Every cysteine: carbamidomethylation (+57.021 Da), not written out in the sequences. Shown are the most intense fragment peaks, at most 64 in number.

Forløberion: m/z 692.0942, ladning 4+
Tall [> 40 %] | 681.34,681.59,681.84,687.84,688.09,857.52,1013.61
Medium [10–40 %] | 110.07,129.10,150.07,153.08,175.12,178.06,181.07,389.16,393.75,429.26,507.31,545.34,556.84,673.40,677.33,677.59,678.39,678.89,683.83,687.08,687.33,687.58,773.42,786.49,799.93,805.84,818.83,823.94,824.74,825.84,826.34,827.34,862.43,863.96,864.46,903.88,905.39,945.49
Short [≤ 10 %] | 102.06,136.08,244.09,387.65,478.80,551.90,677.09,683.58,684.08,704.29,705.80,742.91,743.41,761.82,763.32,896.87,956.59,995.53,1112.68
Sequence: (carb)-HIDCAHVYQNENEVGVAIQEKLR (confidence 99%)
Molecular formula: C117H185N37O39S | Intensity explained: 60% | Protein match: Aldo-keto reductase family 1 member B1 (AKR1B1, P15121) | Position in protein: 42-64 | Order not shown by the fragments: D3-H6, N12-E13, E20-L22
Explained peaks: precursor-NH3++++ iso1 688.09, precursor-NH3++++ 687.84, y9+ 1013.61, y7+ 857.52, y22+++ 862.43, precursor-H2O++++ 687.58, y5+ 673.40, y16++ 945.49, y6+ 786.49, y21+++ 824.74, b13++ 827.34, y9++ 507.31, b1+ 181.07, y7++ 429.26, b15++ 905.39, y14++ 799.93, b13-NH3++ 818.83, y12++ iso1 678.89, y10++ 556.84, y15++ iso1 864.46, b6++ 389.16, y4+ 545.34, y6++ 393.75, a1+ 153.08, y12++ 678.39, y1+ 175.12, immonium H 110.07, y15++ 863.96, b13+++ 551.90, b11++ 705.80, immonium E 102.06, immonium Y 136.08, b15-NH3++ 896.87, y8++ 478.80, NE internal 244.09, y13++ iso1 743.41, y10+ 1112.68, y13++ 742.91, y8+ 956.59

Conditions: The analysed material came from Homo sapiens. Conditions of this sample: clinical group: histologically normal; time: fetal; material: ovary; extract: basic reversed-phase peptide fractionation; method: basic reversed-phase fractionation, LTQ Orbitrap Velos; fraction: 06. Proteins were subjected to digestion with trypsin. The spectra were recorded with HCD fragmentation.